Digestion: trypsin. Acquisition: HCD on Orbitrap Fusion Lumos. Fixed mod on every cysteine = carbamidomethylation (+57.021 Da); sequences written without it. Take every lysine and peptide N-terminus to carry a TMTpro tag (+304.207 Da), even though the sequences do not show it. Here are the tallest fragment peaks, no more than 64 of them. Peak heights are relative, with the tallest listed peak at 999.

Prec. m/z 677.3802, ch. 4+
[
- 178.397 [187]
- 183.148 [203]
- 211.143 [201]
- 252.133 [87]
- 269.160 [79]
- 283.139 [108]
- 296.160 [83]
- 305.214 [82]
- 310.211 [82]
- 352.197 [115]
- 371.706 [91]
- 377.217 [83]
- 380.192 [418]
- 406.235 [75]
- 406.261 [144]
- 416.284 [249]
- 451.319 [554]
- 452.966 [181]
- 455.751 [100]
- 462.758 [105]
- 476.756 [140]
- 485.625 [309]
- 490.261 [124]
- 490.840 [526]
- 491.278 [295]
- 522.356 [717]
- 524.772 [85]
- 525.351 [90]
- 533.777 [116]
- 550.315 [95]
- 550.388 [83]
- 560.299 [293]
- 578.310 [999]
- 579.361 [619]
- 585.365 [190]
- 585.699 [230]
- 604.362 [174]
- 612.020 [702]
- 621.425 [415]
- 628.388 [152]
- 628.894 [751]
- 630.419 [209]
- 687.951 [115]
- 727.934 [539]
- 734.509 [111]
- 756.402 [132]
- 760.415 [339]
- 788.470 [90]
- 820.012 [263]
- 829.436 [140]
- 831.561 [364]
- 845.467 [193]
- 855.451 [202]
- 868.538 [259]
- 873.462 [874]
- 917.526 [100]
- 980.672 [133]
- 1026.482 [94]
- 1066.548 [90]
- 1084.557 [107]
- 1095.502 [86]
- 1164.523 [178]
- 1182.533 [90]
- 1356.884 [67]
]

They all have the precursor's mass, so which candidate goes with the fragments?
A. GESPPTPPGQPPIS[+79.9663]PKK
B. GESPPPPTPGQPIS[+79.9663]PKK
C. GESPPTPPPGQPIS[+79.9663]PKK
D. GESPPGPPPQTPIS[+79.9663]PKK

A, GESPPTPPGQPPIS[+79.9663]PKK. b and y ions with a match: 10 for A, 5 for B, 8 for C and 6 for D.

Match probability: 99%
What each peak is:
- y1, 451.319
- y3, 980.672
- y3²⁺, 490.840
- y7²⁺, 727.934
- y7³⁺, 485.625
- y11²⁺, 917.526
- y11³⁺, 612.020
- b2, 491.278
- b3, 578.310
- b6, 873.462
- y4-H3PO4²⁺, 525.351
- y6-H3PO4²⁺, 630.419
- y7-H3PO4, 1356.884
- y10-H3PO4²⁺, 820.012
- y11-H3PO4²⁺, 868.538
- b3-H2O, 560.299
- b6-H2O, 855.451
- a3, 550.315
- a6, 845.467
- int PI-CO, 183.148
- int PI, 211.143
- int PPG, 252.133
- int PGQ, 283.139
- int PPT, 296.160
- int PPGQ, 380.192
- whole tag, 305.214